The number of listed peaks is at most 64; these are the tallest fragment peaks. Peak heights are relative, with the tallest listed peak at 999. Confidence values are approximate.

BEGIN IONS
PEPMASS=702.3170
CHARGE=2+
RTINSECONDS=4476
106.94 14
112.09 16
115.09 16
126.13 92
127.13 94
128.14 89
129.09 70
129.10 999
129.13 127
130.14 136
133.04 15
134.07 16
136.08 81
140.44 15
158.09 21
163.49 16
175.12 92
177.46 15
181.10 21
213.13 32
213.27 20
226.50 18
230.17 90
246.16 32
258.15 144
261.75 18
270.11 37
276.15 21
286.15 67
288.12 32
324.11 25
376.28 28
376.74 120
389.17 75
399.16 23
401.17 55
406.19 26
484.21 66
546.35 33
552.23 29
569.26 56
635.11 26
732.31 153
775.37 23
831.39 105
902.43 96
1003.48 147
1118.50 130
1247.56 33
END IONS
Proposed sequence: [Acetyl]-TAADTAVYYC[Carbamidomethyl]AR
P(correct): 99%
Modifications: acetylation on the N-terminus and carbamidomethylation on C10; Error: +0.5 ppm; Share of listed intensity explained: 40%; Backbone bonds with an ion: 9 of 11; Order taken from the database: T1-A3
Peak assignments: 732.31 = y5 | 1003.48 = y8 | 258.15 = a3 | 1118.50 = y9 | 831.39 = y6 | 902.43 = y7 | 175.12 = y1 | 136.08 = imm(Y) | 389.17 = y3-17 | 286.15 = b3 | 484.21 = b5-18 | 569.26 = y4 | 401.17 = b4 | 270.11 = internal ADT-18 | 246.16 = y2 | 288.12 = internal ADT | 552.23 = y4-17 | 406.19 = y3 | 158.09 = y1-17 | 112.09 = imm(R-17) | 133.04 = imm(C(cam))

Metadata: Organism(s): Homo sapiens. Sample details: material: induced sputum supernatant. Which fragmentation method? HCD.